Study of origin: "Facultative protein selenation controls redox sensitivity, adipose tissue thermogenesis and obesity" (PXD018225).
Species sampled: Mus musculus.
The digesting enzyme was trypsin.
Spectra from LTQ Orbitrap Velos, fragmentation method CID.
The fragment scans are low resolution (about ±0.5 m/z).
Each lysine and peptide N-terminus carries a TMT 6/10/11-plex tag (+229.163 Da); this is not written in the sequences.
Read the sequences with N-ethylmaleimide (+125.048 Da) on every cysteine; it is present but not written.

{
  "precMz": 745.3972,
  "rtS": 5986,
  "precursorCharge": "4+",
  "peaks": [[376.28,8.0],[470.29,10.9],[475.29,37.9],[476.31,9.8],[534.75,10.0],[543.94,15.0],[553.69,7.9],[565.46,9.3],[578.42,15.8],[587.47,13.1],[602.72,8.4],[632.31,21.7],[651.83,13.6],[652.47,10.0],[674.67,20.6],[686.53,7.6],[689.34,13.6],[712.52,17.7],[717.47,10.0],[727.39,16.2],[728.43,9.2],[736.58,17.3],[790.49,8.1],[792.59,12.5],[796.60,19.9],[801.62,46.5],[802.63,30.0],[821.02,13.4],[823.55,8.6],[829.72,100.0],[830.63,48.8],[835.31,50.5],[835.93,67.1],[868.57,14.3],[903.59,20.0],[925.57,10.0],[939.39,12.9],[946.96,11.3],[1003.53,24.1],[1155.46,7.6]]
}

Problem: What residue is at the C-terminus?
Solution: The residue is lysine (K).

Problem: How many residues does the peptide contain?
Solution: It has 23 residues.

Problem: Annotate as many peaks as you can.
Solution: 829.72 [y13(2+)] | 801.62 [y12(2+)] | 475.29 [y2] | 1003.53 [b16(2+)] | 903.59 [y14(2+)] | 868.57 [b6] | 689.34 [b11(2+)] | 821.02 [y13-18(2+)] | 939.39 [b7] | 792.59 [y12-18(2+)] | 946.96 [y15(2+)] | 925.57 [b15(2+)] | 476.31 [y2 isotope] | 565.46 [y8(2+)] | 602.72 [y14(3+)] | 376.28 [y1] | 553.69 [y13(3+)] | 1155.46 [b9-18]

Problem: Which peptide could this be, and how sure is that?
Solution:
  GTADFFAFSFGPNNFRPSNTVVK | 99%

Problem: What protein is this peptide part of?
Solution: Beta-klotho (Klb, Q99N32), residues 363 to 385.

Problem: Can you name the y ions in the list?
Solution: y1, y2, y8, y12, y13, y14 and y15.